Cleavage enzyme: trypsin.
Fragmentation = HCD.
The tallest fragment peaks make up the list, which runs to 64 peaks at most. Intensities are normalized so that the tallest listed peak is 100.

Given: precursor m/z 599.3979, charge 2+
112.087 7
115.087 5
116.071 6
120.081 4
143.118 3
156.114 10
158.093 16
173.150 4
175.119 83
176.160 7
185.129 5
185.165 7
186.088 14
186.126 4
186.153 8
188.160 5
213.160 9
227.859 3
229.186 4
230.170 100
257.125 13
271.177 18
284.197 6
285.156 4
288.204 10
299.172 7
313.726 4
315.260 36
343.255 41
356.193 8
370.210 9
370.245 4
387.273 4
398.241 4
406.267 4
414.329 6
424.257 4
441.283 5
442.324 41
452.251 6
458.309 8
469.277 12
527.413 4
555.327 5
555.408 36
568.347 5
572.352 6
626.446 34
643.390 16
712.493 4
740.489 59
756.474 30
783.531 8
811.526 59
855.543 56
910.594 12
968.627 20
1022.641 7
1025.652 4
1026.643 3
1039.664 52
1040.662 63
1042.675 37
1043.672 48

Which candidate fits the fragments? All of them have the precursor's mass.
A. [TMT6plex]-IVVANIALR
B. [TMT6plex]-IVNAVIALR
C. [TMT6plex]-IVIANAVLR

The answer is C, [TMT6plex]-IVIANAVLR. In terms of matched b and y ions, the counts are 7 for A, 7 for B and 15 for C.

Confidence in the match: high
Annotation: 112.087 imm R-NH3, 158.093 y1-NH3, 175.119 y1, 185.129 internal-IA, 185.165 internal-VI-CO, 186.088 internal-AN, 213.160 internal-VI, 230.170 whole tag, 257.125 internal-ANA, 271.177 y2-NH3, 284.197 internal-VIA, 285.156 internal-NAV, 288.204 y2, 299.172 internal-IAN, 315.260 a1, 343.255 b1, 356.193 internal-ANAV, 370.210 internal-IANA, 370.245 y3-NH3, 387.273 y3, 398.241 internal-VIAN, 414.329 a2, 441.283 y4-NH3, 442.324 b2, 458.309 y4, 527.413 a3, 555.327 y5-NH3, 555.408 b3, 572.352 y5, 626.446 b4, 643.390 y6, 712.493 a5, 740.489 b5, 756.474 y7, 783.531 a6, 811.526 b6, 855.543 y8, 910.594 b7